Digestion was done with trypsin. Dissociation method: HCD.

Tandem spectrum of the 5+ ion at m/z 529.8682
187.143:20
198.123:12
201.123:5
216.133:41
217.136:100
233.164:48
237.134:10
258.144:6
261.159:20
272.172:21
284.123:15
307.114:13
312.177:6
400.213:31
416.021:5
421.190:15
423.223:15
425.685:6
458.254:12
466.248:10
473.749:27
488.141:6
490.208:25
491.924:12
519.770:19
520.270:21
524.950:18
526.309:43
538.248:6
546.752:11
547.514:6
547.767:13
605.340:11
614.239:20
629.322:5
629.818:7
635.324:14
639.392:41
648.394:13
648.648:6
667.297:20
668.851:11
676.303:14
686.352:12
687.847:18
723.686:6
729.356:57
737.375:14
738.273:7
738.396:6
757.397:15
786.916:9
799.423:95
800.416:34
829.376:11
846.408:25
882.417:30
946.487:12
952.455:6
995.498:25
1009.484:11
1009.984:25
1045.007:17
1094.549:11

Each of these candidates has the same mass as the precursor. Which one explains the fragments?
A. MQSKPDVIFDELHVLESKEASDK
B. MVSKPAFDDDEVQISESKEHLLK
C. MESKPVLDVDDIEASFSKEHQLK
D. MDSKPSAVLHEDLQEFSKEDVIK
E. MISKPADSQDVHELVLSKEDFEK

Candidate E: MISKPADSQDVHELVLSKEDFEK. The number of matched b and y ions is 0 for A, 2 for B, 0 for C, 1 for D and 13 for E.

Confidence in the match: secure, 99%
Peaks accounted for: a2 217.136 | y19+++ 729.356 | y7 882.417 | y17++ iso1 1009.984 | y8 995.498 | y5 667.297 | int PADSQD 614.239 | y13+++ 524.950 | y18++ 1045.007 | int PAD 284.123 | y3 423.223 | y12++ 737.375 | y12+++ 491.924 | y11++ 668.851 | y17++ 1009.484 | y13++ 786.916 | y2-H2O 258.144 | y4 538.248